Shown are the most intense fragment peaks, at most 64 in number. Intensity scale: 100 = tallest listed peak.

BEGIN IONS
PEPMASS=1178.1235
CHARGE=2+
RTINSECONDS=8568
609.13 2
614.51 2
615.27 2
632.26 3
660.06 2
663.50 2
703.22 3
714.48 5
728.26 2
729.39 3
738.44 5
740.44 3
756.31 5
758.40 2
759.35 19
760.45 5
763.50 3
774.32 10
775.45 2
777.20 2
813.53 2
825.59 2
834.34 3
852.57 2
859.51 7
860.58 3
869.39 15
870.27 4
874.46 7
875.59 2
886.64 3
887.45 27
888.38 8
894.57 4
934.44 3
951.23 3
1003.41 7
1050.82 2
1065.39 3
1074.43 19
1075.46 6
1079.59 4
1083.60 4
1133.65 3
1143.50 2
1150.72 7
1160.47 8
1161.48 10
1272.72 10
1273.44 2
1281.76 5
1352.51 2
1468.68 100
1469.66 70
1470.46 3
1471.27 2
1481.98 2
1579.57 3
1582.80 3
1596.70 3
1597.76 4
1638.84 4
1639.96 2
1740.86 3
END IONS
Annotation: y7+ 759.35, y8+ +D 874.46, y9+ +E 1003.41, y10+ +A 1074.43, y12+ +VV 1272.72, y14+ +PV 1468.68, y16+ +GI 1638.84, b7+ 774.32, b8+ +I 887.45, b10+ +PV 1083.60, b12+ +VV 1281.76, b15+ +AED 1596.70, b7-H2O+ 756.31, b8-H2O+ 869.39, a8+ 859.51, y7+ iso1 760.45, b7+ iso1 775.45, b8-H2O+ iso1 870.27, y8+ iso1 875.59, b8+ iso1 888.38, y10+ iso1 1075.46, y14+ iso1 1469.66, b15+ iso1 1597.76, y16+ iso1 1639.96
Interpretation: LLMEETGIPVVVAEDPLTCVAR, strong, 90%
Elemental formula: C103H175N25O33S2
Theoretical neutral mass: 2354.2226 Da
Bond coverage: 8 of 21
Protein: Cell shape-determining protein MreB (mreB, P0A9X4)
Position in protein: 306-327
Taxon: Escherichia coli
Residues the ladder does not order: L1-T6, P9-V10, P16-R22

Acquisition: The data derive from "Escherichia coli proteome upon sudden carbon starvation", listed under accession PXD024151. Organism: Escherichia coli. The sample: material: cells. The digest was prepared with trypsin. Fragmentation: CID; instrument: LTQ Orbitrap Elite. Fragment tolerance: 0.5 m/z.